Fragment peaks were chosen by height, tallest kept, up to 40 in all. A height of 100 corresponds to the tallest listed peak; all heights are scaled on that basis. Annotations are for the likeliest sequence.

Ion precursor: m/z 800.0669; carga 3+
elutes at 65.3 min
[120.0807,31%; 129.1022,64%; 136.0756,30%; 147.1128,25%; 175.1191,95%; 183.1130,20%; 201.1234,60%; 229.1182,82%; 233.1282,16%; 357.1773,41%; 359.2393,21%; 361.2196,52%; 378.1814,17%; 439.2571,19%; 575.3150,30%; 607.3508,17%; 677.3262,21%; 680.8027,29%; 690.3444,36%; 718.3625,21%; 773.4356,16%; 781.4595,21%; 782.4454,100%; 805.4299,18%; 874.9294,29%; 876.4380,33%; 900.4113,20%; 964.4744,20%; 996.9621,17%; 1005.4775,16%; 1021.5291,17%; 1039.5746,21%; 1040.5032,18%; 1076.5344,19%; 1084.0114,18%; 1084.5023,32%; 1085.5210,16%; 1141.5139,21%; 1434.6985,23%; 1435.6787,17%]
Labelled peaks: 175.1191: y1+; 229.1182: b2+; 201.1234: a2+; 357.1773: b3+; 690.3444: y6+; 136.0756: immonium Y; 575.3150: y5+; 359.2393: y3+; 1076.5344: y10+; 1021.5291: y18++; 1085.5210: y19++; 1005.4775: y9+
Candidates:
- VEQLKLELAPYADSLDSEALR and a calcium ion in place of two protons (+37.947 Da), position not fixed by the fragments (40%)
- something else (60%)
Measured neutral mass: 2397.179 Da

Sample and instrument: Species of origin: Dicentrarchus labrax. Recorded for this sample: material: blood serum. Digestion enzyme: trypsin. Run on Orbitrap Exploris 480.